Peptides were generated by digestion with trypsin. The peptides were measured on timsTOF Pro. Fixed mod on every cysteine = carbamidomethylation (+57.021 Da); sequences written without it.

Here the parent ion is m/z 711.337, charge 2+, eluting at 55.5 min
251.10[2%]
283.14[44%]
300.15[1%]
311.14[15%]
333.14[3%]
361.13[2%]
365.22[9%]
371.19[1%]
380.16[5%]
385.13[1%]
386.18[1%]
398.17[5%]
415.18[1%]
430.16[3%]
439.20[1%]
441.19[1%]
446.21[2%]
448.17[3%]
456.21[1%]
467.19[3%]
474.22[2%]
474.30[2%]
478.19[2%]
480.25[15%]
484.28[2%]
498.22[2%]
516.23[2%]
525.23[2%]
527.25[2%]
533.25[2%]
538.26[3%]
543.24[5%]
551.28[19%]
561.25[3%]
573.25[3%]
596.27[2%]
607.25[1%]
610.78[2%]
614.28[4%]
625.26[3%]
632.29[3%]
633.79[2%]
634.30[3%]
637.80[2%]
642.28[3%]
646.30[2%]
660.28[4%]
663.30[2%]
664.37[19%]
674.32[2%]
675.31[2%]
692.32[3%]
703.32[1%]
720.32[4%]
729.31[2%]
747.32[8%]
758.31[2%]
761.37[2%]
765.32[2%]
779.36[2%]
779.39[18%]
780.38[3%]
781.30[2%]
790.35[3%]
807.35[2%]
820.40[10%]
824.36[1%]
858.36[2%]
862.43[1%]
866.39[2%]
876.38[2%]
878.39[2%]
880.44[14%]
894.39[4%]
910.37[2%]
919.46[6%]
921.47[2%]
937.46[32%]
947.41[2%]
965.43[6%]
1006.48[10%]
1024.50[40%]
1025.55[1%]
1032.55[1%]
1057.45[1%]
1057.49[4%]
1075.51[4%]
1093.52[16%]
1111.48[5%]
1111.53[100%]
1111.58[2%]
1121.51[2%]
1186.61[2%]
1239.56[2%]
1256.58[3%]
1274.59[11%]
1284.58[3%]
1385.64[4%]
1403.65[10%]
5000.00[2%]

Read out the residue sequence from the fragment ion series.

The uncharged mass of the precursor at m/z 711.337 (2+) is 1420.659 Da.

The y series is read from the C-terminus and starts from water plus a proton (19.018):
y 365.22: +346.20 = a stretch of undetermined residues
y 480.25: +115.03 = D
y 551.28: +71.03 = A
y 664.37: +113.09 = L/I
y 779.39: +115.02 = D
y 880.44: +101.05 = T
y 937.46: +57.02 = G
y 1024.50: +87.04 = S
y 1111.53: +87.03 = S
y 1274.59: +163.06 = Y
End of the y ladder to MH+: 147.08 = F

b series from the N-terminal end, starting value H+ (1.007):
b2 311.14: +310.13 = a gap, perhaps F + Y
b3 398.17: +87.03 = S
b 758.31: +360.14 = a stretch of undetermined residues
b 1057.45: +299.14 = a stretch of undetermined residues
Subtracting water and the last b ion from MH+: 346.21 = a stretch of undetermined residues

Together the steps give FYSSGTDLAD[gap 346.20], with each open stretch written as its mass. L = Leu or Ile.

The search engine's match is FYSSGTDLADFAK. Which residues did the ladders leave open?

FAK accounts for the 346.20 gap (calc. 346.200).
Whole peptide: calculated 1420.651 Da, measured 1420.659.

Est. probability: 99%
Identified fragments: 251.10 [internal-YS], 283.14 [a2], 311.14 [b2], 333.14 [internal-SSGT], 361.13 [internal-SGTD], 365.22 [y3], 380.16 [b3-H2O], 398.17 [b3], 415.18 [internal-DLAD], 467.19 [b4-H2O], 480.25 [y4], 551.28 [y5], 625.26 [b6-H2O], 637.80 [y12++], 664.37 [y6], 758.31 [b7], 779.39 [y7], 862.43 [y8-H2O], 880.44 [y8], 937.46 [y9], 1006.48 [y10-H2O], 1024.50 [y10], 1057.45 [b10], 1093.52 [y11-H2O], 1111.53 [y11], 1256.58 [y12-H2O], 1274.59 [y12]